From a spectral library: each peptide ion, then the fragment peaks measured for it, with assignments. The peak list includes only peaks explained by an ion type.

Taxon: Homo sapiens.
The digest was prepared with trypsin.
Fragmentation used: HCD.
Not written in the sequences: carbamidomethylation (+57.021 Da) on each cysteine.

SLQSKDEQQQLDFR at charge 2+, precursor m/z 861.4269
101.071	34	imm. Q
173.128	36	a2
175.119	16	y1
198.087	4	internal QS-H2O
201.123	20	b2
216.098	9	internal QS
216.134	10	internal SK
322.187	100	y2
326.182	5	internal QSK-H2O
329.182	18	b3
344.193	5	internal QSK
416.214	10	b4
437.214	17	y3
550.298	12	y4
653.822	12	y10(2+)
659.336	13	b6
678.356	15	y5
697.338	20	y11(2+)
752.363	19	y12-H2O(2+)
752.858	32	y12-NH3(2+)
761.368	18	y12(2+)
788.379	9	b7
806.414	16	y6
817.910	5	y13(2+)
852.422	16	p-H2O(2+)
852.918	28	p-NH3(2+)
916.440	5	b8
917.447	6	y7-NH3
934.473	18	y7
1045.505	5	y8-H2O
1063.516	24	y8
1178.543	60	y9
1306.640	16	y10
1393.671	32	y11
1400.666	15	b12
1521.727	5	y12
ID confidence: almost certain

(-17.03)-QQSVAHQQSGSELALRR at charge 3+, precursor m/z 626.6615
102.056	10	imm. E
110.072	53	imm. H
175.120	46	y1
209.105	17	internal AH
212.103	10	a2
240.099	32	b2
309.121	17	b3-H2O
314.718	19	y5(2+)
327.131	37	b3
398.205	14	a4
408.190	18	b4-H2O
426.202	18	b4
494.780	12	y9(2+)
498.317	13	y4-NH3
558.813	22	y10(2+)
613.838	12	y11-H2O(2+)
614.331	36	y11-NH3(2+)
620.987	22	p-NH3(3+)
622.842	57	y11(2+)
682.856	10	y12-NH3(2+)
691.372	79	y12(2+)
726.889	100	y13(2+)
819.940	16	y15(2+)
ID confidence: almost certain

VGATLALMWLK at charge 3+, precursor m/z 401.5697
129.102	12	a2
130.086	6	y1-NH3
147.113	34	y1
157.097	7	b2
159.091	12	imm. W
212.102	16	internal GAT-H2O
230.113	9	internal GAT
260.197	53	y2
318.128	16	internal MW
343.201	10	internal GATL
424.257	18	b5-H2O
442.267	10	b5
446.278	57	y3
495.295	45	b6-H2O
577.317	100	y4
690.402	39	y5
761.436	12	y6
ID confidence: almost certain

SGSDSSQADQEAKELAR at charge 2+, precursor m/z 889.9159
145.061	26	b2
175.120	80	y1
246.157	26	y2
329.111	13	b4-H2O
347.121	12	b4
359.242	44	y3
488.283	55	y4
530.272	12	y9(2+)
616.381	38	y5
673.345	28	y12(2+)
687.420	54	y6
716.857	59	y13(2+)
816.455	38	y7
835.303	17	b9
880.910	52	p-H2O(2+)
944.516	88	y8
1059.549	94	y9
1130.586	100	y10
1241.626	12	y11-NH3
1345.674	13	y12
ID confidence: almost certain